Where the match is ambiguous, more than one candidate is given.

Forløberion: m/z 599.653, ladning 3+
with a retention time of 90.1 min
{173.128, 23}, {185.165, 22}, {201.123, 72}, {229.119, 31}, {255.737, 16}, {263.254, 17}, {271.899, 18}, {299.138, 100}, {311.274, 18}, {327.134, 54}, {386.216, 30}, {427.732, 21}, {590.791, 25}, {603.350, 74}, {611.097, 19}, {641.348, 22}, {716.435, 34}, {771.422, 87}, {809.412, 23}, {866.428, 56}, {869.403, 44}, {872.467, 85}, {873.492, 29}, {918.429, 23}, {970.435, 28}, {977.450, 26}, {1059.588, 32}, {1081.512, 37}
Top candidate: KIDFVLSQGEEEFKK [90%]
Formula: C82H129N19O26
Cleavages seen: 4 of 14
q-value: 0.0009
Protein match: DUF86 domain-containing protein (aq_1668, O67584)
Protein positions: 164-178
Neutral mass: 1795.937 Da
Residues the ladder does not order: K1-V5, S7-Q8, E10-K15
Peak labels: 809.412 y6+; 866.428 y7+; 1081.512 y9+; 603.350 b5+; 716.435 b6+; 977.450 y8-NH3+

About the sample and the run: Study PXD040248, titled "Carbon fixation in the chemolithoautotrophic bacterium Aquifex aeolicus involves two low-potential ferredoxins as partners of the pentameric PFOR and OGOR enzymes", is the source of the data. Sample organism: Aquifex aeolicus. Sample details: strain: VF5; material: cells; medium: SME mineral medium with H2/CO2 and thiosulfate; time: late exponential phase; extract: soluble fraction. The digesting enzyme was trypsin. The fragmentation method was HCD, and the measurements were made on Q Exactive.